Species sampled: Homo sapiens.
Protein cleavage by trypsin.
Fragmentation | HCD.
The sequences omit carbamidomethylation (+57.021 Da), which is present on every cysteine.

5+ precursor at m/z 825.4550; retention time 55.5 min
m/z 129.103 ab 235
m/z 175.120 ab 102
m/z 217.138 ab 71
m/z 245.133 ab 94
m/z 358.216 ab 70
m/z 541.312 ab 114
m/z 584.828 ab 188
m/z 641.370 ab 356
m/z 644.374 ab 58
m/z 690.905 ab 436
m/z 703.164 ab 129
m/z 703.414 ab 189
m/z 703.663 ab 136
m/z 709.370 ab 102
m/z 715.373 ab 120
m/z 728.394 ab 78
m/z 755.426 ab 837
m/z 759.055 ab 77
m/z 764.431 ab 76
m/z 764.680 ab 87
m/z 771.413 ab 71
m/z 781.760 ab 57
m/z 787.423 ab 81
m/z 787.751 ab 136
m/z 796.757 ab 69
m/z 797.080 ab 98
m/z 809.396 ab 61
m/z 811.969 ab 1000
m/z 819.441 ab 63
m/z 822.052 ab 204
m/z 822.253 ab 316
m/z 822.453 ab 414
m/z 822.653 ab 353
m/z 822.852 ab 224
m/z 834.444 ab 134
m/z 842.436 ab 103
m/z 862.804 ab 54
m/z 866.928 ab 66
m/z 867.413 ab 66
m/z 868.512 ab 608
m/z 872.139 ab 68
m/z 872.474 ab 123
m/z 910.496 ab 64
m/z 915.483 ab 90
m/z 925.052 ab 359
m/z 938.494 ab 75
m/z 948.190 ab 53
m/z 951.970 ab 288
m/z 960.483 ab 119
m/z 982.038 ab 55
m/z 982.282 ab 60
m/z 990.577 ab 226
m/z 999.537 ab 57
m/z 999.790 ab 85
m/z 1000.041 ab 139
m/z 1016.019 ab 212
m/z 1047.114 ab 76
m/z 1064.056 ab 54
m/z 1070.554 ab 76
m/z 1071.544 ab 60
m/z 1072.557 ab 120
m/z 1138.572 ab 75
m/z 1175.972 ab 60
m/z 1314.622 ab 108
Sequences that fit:
1. KAGTQIENIDEDFRDGLKLMLLLEVISGERLPKPER, probability 0.90
Monoisotopic mass: 4122.2147 Da
Error: +5.8 ppm
Share of listed intensity explained: 72%
Observed mass: 4122.239 Da
What each peak is: 811.97 is y14++ | 755.43 is y13++ | 868.51 is y15++ | 690.91 is y12++ | 822.45 is precursor-NH3^5 iso2 | 925.05 is y16++ | 641.37 is y11++ | 822.65 is precursor-NH3^5 iso3 | 822.25 is precursor-NH3^5 iso1 | 951.97 is b17++ | 990.58 is y17++ | 1016.02 is b18++ | 822.05 is precursor-NH3^5 | 584.83 is y10++ | 834.44 is b22+++ | 872.47 is b23+++ iso1 | 715.37 is b19+++ | 1072.56 is b19++ | 541.31 is y9++ | 1314.62 is b12 | 842.44 is b8 | 175.12 is y1 | 245.13 is int. LM | 728.39 is b7 | 759.06 is b20+++ | 1047.11 is y18++ | 1070.55 is b10 | 938.49 is b9-NH3 | 217.14 is int. LM-CO | 358.22 is int. LML | 872.14 is b23+++ | 809.40 is b14++